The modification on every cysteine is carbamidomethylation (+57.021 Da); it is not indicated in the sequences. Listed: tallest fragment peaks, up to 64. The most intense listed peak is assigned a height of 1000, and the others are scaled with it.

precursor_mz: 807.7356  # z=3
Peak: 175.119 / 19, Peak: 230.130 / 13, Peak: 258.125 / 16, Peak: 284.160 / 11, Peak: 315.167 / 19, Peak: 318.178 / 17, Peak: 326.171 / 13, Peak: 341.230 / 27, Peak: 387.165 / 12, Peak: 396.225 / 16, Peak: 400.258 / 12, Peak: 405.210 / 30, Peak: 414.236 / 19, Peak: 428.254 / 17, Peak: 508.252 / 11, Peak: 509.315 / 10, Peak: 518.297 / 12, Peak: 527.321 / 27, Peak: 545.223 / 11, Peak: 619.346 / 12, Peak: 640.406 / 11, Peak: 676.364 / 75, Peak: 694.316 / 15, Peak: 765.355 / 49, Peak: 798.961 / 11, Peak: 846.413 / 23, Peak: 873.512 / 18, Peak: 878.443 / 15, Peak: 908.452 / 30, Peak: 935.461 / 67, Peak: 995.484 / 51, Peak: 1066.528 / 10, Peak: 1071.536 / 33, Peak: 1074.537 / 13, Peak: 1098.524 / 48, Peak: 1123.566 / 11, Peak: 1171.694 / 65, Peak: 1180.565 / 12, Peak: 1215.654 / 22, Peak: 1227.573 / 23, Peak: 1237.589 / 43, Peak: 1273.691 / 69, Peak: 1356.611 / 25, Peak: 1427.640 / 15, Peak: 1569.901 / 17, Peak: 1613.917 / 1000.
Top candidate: ISAGVVIGDGSDIGGGASTMGTLSGGGK
Conf.: 99%
Modifications: none; Theoretical neutral mass: 2420.1853 Da; Backbone bonds with an ion: 14 of 27; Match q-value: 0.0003; Protein: 2,3,4,5-tetrahydropyridine-2,6-dicarboxylate N-succinyltransferase (dapD, A0ABY3Z979); Species: Streptomyces rimosus; Observed mass: 2420.185 Da
Labelled peaks:
676.364,y8
995.484,y11
1237.589,y15
1071.536,b12
908.452,y10
405.210,y5
527.321,b6
318.178,y4
428.254,b5
400.258,a5
518.297,y6
1180.565,y14
619.346,y7
640.406,b7
509.315,b6-H2O
1066.528,y12

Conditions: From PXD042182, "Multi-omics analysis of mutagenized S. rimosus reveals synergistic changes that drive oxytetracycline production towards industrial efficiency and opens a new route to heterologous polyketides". The sample was taken from Streptomyces rimosus subsp. rimosus. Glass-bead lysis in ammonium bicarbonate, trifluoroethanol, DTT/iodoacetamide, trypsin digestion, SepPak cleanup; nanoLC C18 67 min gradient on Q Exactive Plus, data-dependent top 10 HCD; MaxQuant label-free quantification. Sample conditions: material: cells. The proteins were cleaved with trypsin. Processing: isotope clusters collapsed and converted to charge 1; other peaks left as measured.